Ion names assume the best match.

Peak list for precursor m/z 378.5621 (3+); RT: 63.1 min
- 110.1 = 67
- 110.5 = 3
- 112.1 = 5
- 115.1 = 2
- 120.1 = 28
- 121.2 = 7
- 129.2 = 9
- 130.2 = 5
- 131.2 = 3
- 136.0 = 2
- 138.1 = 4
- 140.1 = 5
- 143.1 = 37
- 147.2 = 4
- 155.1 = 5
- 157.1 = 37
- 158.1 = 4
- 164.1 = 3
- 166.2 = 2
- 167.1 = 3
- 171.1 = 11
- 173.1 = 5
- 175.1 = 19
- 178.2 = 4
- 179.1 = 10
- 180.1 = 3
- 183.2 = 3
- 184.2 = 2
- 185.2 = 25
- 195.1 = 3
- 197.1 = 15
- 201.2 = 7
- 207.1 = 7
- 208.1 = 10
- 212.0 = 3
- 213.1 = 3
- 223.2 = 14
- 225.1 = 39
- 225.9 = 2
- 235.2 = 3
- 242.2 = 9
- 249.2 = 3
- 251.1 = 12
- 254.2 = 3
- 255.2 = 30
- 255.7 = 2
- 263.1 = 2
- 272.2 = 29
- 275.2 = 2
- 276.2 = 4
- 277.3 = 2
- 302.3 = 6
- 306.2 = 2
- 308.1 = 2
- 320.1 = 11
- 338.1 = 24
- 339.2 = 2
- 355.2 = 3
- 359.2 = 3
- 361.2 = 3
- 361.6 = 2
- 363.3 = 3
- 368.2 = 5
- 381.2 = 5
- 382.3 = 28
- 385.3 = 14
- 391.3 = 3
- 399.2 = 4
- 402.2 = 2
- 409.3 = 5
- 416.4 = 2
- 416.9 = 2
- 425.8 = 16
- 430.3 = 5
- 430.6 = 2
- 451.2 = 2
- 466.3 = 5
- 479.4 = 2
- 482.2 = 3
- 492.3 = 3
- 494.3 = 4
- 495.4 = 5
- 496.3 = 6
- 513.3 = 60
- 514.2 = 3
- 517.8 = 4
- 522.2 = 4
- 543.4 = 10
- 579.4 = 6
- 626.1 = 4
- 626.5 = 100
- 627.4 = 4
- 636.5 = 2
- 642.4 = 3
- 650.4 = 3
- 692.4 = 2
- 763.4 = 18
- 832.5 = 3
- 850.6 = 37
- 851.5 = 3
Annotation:
ion	m/z
y1	175.1
y2	272.2
y3	385.3
y4	513.3
y5	626.5
y6	763.4
y6²⁺	382.3
y7	850.6
y7²⁺	425.8
y9²⁺	517.8
b2	171.1
y1-H2O	157.1
a2	143.1
immonium H	110.1
y4 M+1	514.2
y5 M+1	627.4
y7 M+1	851.5
Leading candidate: VALSHLQLPR, probability 99%
Molecular formula: C51H88N16O13 | Theoretical neutral mass: 1132.6717 Da | Precursor error: -6.3 ppm | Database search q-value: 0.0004 | Protein's organism: Prymnesium parvum | Measured neutral mass: 1132.664 Da | Order not fixed by the main ion series: none

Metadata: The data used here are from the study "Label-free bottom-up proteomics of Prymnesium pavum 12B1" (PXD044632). The sample is from Prymnesium parvum. Experimental condition: strain: 12B1; material: lyophilized cell pellet; extract: tryptic peptides (urea/SDS lysate). The protease used was trypsin. The instrument in this experiment was Orbitrap Fusion; ions were fragmented by HCD. The fragment scans are low resolution (about ±0.5 m/z).